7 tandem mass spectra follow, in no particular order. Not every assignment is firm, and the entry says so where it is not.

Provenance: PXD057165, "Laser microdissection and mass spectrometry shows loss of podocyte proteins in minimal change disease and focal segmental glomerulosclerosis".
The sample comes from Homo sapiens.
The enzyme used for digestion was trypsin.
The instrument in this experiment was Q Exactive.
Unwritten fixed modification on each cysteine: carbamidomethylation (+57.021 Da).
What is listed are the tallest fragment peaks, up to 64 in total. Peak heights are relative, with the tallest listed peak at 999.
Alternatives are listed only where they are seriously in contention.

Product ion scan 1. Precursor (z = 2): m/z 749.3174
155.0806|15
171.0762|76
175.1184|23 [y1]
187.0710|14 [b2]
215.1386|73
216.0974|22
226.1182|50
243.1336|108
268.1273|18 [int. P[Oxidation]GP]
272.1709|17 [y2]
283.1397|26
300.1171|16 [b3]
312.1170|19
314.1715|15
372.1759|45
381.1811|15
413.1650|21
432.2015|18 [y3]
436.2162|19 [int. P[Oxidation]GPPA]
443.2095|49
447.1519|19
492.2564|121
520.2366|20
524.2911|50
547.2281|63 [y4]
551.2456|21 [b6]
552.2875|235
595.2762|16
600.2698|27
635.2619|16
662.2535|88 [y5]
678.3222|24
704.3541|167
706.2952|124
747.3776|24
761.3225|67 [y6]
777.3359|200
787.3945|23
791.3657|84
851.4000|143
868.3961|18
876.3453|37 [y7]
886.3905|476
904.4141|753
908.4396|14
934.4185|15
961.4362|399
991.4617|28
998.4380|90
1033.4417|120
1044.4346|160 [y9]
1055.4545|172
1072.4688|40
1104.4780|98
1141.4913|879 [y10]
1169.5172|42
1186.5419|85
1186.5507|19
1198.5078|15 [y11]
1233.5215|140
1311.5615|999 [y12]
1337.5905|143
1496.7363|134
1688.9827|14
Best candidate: GEP[Oxidation]GPPADVDDCPR
Probability correct: 0.90
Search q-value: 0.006

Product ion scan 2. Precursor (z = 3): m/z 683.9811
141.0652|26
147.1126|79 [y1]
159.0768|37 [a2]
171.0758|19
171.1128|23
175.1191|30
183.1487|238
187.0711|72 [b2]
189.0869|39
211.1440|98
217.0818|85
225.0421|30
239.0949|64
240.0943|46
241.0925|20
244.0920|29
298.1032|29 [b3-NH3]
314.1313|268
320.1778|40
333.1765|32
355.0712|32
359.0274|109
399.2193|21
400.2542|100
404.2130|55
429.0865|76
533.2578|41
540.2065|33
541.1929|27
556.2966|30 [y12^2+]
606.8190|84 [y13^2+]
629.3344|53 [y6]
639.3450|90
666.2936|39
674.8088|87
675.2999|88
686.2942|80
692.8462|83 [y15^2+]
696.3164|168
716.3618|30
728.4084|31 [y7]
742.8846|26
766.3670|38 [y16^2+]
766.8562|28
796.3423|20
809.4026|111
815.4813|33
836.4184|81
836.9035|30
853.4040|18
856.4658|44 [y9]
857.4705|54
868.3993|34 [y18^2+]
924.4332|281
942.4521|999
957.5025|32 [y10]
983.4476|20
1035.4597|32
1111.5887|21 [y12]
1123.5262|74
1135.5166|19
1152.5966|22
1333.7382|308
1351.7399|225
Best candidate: GEQGFM[Oxidation]GN[Deamidated]TGPTGAVGDRGPK
Probability correct: 0.90
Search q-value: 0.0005

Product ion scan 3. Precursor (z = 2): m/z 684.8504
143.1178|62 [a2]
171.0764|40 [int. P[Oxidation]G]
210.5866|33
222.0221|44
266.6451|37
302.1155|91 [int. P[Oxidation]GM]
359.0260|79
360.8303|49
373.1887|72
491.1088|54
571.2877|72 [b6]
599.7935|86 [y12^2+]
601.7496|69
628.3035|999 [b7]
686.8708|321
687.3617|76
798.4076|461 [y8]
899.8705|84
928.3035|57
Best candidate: GIP[Oxidation]GMVGLP[Oxidation]GP[Oxidation]P[Oxidation]GR
Probability correct: 0.35

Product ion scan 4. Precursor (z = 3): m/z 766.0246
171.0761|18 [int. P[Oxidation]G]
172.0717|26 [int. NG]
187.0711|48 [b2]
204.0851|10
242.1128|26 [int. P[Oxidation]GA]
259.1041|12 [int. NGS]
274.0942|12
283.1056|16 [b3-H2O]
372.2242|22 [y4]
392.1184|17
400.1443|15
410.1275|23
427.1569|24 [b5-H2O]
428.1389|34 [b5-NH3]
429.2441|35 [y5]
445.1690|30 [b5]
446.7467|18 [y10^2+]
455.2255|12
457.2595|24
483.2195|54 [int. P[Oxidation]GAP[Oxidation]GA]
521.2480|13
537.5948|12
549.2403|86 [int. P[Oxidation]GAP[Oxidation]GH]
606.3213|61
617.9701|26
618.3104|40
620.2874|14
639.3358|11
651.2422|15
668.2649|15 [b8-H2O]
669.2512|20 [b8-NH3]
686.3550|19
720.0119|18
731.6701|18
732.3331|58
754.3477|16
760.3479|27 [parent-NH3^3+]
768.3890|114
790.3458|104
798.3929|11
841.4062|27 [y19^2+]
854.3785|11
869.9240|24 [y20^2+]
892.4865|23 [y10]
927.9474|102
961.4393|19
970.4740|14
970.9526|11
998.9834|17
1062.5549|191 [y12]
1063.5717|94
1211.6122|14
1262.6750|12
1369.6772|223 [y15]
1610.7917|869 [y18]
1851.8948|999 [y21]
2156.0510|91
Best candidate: GENGSP[Oxidation]GAP[Oxidation]GAP[Oxidation]GHP[Oxidation]GPP[Oxidation]GPVGPAGK
Probability correct: 0.35

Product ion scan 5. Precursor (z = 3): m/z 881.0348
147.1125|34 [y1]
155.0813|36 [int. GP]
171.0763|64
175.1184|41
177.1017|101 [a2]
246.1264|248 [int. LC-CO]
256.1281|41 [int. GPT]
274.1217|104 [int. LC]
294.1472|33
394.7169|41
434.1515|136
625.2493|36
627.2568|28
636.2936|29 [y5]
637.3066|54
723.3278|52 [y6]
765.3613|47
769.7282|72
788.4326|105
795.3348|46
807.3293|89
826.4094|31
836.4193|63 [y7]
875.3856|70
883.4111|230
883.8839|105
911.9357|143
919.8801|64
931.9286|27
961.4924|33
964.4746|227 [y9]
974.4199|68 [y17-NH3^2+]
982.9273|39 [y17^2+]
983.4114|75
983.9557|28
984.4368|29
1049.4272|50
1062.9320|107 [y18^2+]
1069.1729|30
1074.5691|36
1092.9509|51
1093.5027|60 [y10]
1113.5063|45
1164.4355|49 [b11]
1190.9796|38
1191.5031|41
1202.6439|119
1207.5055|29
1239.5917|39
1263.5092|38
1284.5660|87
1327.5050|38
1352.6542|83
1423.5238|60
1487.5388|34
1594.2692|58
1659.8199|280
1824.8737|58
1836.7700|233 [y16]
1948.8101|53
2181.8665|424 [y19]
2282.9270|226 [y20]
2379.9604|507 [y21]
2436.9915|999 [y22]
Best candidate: GFGPTGCQACQCSHEGALSSLCEK
Probability correct: 0.99
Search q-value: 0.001

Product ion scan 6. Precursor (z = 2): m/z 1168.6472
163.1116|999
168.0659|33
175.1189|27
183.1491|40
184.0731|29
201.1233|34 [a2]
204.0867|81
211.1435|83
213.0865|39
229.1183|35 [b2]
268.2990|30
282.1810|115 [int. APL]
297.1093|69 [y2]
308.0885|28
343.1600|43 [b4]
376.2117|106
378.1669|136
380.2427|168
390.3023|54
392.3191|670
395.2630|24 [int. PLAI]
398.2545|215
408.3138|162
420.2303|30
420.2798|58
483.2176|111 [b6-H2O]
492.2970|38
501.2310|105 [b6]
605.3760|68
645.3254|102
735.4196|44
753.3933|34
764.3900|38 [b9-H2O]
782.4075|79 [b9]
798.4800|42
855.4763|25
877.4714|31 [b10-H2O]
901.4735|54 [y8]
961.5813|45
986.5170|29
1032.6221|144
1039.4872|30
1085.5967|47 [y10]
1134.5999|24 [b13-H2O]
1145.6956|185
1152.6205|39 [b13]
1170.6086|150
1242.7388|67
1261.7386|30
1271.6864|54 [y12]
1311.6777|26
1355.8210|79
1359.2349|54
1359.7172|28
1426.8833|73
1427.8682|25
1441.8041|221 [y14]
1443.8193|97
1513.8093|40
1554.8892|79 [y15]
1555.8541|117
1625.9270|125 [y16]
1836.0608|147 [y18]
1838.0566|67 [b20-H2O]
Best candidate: DLGGSAPLAIGLSVALGHLLAIDY
Probability correct: 0.90
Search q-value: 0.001

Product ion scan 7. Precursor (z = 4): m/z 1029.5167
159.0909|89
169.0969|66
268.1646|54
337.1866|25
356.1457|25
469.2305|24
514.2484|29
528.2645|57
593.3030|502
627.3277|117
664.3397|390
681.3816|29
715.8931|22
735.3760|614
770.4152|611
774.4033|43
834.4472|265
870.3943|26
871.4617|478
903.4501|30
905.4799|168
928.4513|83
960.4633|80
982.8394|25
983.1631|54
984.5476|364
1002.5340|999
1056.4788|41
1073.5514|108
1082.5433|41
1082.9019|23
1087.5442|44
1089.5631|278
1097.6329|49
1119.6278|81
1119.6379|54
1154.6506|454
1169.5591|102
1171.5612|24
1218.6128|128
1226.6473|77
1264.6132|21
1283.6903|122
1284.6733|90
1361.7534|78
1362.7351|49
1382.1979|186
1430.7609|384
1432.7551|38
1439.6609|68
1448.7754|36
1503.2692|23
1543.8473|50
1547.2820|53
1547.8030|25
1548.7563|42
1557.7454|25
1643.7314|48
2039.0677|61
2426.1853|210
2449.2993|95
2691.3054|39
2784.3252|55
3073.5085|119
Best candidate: unassigned